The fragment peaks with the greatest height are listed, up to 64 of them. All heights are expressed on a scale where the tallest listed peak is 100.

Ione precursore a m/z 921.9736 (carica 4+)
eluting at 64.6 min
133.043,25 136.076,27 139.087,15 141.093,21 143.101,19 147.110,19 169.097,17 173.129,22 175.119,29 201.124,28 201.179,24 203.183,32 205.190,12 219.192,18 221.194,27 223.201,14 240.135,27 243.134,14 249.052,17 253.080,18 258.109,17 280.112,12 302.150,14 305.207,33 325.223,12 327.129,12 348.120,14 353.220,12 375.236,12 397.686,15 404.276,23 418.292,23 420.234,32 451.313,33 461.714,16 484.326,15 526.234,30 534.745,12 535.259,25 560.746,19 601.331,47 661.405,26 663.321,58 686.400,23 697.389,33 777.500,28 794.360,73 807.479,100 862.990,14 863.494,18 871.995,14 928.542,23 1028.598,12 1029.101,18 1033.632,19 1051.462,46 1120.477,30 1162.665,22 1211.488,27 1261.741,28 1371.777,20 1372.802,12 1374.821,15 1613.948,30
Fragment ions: y12++ at 807.48, b5+ at 794.36, b4+ at 663.32, y5+ at 601.33, b7+ at 1051.46, b1+ at 420.23, y12+ at 1613.95, y1+ at 175.12, int. TV at 201.12, y8+ at 1261.74, b8+ at 1211.49, int. PAA at 240.14, b2+ at 535.26, immonium C(cam) at 133.04, y14++ at 928.54, y7+ at 1162.67, int. TV-CO at 173.13, y6+ at 1033.63, y13-NH3++ at 863.49, y16++ isotope at 1029.10, int. QE at 258.11, int. PA at 169.10, y9+ at 1374.82, y13++ at 872.00, y13-H2O++ at 862.99, int. LE at 243.13, y16++ at 1028.60, y3+ at 375.24, int. PAAI at 353.22
Sequence: (+304.21)-N(+0.98)DAGMQEC(+57.02)FATVSILEPAAIVEK(+304.21)PESIR
Posterior probability: 99%
Molecular formula: C146[13C]14H262N40[15N]2O52S2 | Calculated mass: 3683.9000 Da | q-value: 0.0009 | Observed mass: 3683.865 Da

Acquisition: The sample comes from Sus scrofa domesticus. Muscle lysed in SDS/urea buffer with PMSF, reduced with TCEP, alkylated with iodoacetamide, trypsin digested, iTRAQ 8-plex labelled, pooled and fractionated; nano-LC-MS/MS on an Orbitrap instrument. Recorded for this sample: run type: fraction series; strain: Duroc x Landrace x Large White crossbred; material: longissimus dorsi skeletal muscle; multiplexed diets: control (1.31% lysine), lysine deficiency (0.83% lysine), lysine rescue, pooled reference; fraction: 14. Proteolysis: trypsin. The instrument in this experiment was Orbitrap Fusion; ions were fragmented by HCD.